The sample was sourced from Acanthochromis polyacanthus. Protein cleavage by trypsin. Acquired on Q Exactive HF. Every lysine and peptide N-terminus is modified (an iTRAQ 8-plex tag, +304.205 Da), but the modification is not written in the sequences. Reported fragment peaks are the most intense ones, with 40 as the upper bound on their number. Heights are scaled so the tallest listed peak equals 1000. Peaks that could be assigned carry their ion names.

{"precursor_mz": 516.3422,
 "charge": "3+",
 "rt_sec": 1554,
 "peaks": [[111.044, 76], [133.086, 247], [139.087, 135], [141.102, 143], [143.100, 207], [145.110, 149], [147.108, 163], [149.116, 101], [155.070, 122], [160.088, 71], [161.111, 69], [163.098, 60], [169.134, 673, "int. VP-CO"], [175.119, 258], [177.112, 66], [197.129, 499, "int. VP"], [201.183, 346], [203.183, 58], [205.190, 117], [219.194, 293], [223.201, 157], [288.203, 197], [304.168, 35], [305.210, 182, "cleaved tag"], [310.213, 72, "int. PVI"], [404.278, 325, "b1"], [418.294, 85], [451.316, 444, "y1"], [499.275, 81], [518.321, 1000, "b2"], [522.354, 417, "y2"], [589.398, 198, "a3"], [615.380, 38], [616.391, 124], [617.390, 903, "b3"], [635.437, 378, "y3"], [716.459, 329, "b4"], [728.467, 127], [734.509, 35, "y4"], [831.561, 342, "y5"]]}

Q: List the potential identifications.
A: VNVVPVIAK (confidence 0.99)

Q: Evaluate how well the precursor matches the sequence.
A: Referenced to the computed m/z of 516.3429, the error is -1.3 ppm.

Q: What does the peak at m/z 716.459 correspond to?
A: The identity of the m/z 716.459 peak is b4: the first 4 residues (VNVV), charge 1+.

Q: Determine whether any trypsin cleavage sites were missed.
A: None were missed.

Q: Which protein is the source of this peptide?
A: Septin (A0A3Q1EBF1), residues 178 to 186 (other genes whose proteins hold it: 1).